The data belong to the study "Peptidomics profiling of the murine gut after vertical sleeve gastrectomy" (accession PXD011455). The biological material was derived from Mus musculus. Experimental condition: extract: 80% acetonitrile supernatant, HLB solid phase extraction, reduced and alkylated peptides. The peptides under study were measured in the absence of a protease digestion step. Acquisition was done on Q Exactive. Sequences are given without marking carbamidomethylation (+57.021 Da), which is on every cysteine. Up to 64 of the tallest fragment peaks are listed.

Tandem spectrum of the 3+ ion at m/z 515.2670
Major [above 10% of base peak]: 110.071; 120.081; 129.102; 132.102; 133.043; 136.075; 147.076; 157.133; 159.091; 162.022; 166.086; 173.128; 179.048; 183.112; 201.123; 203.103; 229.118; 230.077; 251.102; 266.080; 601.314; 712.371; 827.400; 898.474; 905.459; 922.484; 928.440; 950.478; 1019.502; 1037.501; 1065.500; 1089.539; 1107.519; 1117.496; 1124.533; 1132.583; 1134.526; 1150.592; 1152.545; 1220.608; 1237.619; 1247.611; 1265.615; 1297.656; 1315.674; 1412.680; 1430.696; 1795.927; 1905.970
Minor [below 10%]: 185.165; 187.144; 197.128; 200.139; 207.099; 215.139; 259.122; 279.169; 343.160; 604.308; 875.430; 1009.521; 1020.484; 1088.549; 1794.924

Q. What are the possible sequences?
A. LDNLNVRDTHSLF
Certainty: secure
Could also be: none close

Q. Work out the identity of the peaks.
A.
1430.696,y12
120.081,imm(F)
201.123,a2
1315.674,y11
1247.611,b11-H2O
110.071,imm(H)
229.118,b2
1265.615,b11
1412.680,y12-H2O
166.086,y1
1237.619,a11
1297.656,y11-H2O
601.314,y10²⁺
604.308,y5
279.169,y2
875.430,y7
343.160,b3
1088.549,y9

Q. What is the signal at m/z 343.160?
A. m/z 343.160 corresponds to b3, i.e. the first 3 residues (LDN), charge 1+.

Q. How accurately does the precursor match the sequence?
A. The computed m/z is 515.2670; the error is therefore +0.1 ppm.